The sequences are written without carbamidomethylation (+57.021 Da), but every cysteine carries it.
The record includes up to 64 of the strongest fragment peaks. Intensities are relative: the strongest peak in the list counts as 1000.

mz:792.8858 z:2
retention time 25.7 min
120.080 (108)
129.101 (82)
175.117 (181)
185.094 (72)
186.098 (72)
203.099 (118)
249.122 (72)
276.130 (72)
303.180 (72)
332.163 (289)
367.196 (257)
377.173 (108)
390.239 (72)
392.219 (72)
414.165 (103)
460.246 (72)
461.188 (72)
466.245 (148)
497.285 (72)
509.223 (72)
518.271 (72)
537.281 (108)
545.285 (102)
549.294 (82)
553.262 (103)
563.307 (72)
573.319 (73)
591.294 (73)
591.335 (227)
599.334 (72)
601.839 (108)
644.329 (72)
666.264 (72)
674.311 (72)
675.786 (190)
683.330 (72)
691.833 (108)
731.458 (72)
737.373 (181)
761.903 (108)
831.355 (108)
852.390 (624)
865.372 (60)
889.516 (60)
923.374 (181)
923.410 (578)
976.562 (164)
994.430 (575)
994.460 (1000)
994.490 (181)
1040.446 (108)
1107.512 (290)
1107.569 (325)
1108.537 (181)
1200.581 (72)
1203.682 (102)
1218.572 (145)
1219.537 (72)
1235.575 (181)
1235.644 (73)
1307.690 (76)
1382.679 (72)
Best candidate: TTFQLAADAEAYQR (confident)
Molecular formula: C69H105N19O24; Monoisotopic mass: 1583.7580 Da; Bond coverage: 8 of 13; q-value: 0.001; Protein match: Annexin (T265_08894, A0A074ZC71); Organism: Opisthorchis viverrini; Measured neutral mass: 1583.757 Da; Order taken from the database: F3-L5, D8-E10
Peaks accounted for:
175.117  y1
303.180  y2
466.245  y3
537.281  y4
852.390  y7
923.410  y8
994.460  y9
1382.679  y12
691.833  y12++
203.099  b2
1218.572  y11-NH3
683.330  y12-NH3++
185.094  b2-H2O
332.163  b3-H2O
644.329  b6-H2O
120.080  immonium F

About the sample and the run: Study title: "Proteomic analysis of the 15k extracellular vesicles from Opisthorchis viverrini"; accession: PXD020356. The sample was prepared from Opisthorchis viverrini. Protease for the digest: trypsin. MS used: TripleTOF 6600.